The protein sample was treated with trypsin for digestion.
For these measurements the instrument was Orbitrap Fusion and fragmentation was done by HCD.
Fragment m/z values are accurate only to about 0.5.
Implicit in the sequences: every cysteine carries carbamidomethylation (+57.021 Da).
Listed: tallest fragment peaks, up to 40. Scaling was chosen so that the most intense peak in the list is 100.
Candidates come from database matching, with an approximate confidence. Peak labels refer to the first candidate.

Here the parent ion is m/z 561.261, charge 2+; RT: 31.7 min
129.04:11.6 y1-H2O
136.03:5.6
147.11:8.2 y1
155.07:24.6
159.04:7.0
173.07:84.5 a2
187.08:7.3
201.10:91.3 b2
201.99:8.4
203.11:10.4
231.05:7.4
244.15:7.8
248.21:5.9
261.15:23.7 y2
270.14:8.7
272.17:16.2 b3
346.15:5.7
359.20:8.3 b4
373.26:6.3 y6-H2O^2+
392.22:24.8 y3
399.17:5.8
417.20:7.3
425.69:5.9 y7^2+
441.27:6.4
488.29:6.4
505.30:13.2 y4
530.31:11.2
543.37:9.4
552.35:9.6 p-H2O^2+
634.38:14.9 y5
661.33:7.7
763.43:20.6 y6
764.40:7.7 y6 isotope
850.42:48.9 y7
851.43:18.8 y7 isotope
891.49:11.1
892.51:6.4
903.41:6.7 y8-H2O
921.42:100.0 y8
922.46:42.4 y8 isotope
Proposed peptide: AEASEELMNK - almost certain, 99%
Modifications: none | Matched intensity: 77% | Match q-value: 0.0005 | Precursor neutral mass: 1120.507 Da | Order not fixed by the main ion series: A1-E2